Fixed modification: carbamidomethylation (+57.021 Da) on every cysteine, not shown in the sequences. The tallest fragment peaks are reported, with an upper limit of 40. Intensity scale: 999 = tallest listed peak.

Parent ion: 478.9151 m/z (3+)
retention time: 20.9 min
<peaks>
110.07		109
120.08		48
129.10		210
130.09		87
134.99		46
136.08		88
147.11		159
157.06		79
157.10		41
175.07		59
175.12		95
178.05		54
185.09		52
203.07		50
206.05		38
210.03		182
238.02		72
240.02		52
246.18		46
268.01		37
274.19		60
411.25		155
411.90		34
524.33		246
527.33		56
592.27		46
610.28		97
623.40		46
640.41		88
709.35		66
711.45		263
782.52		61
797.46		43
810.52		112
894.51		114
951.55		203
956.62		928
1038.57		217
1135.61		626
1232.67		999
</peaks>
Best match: SDPPSGPSSVLHVR
Probability correct: 0.99
Competing matches: -
Calculated mass: 1433.7263 Da | Error: -2.0 ppm | Cleavages seen: 11 of 13 | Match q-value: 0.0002 | Order taken from the database: S1-D2
Assigned peaks: {"y12": 1232.67, "y11": 1135.61, "y4": 524.33, "y10": 1038.57, "y9": 951.55, "y3": 411.25, "y8": 894.51, "imm. H": 110.07, "y1": 175.12, "y2": 274.19, "a2": 175.07, "int. PS": 185.09, "b2": 203.07, "y5": 623.40, "y7": 797.46, "int. PS-CO": 157.10}

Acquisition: The sample was sourced from Acanthamoeba castellanii str. Neff. Protease: trypsin.